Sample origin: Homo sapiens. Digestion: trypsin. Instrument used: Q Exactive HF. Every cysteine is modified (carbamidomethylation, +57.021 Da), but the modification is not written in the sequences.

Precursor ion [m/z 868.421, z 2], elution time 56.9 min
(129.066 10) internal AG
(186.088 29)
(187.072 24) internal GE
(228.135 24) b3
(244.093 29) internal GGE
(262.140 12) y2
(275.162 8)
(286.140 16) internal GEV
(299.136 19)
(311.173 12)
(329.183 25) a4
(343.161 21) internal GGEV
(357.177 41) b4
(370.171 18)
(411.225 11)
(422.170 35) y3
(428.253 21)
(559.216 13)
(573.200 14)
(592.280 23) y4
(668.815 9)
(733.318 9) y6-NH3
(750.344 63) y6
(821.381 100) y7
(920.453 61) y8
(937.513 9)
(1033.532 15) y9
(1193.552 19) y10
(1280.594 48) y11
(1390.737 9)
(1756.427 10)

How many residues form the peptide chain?
16 residues long.

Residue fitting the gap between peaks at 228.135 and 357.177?
The gap comes to 129.042. The residue that fits is glutamate (E), residue mass 129.043.

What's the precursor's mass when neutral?
1734.827 Da = 2 × (m/z − 1.00728).

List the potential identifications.
* LGGEVSCLVAGTK(ac)CDK, high

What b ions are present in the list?
b3 and b4.

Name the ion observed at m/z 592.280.
The ion y4 gives the peak at m/z 592.280; it corresponds to the last 4 residues (KCDK), charge 1+.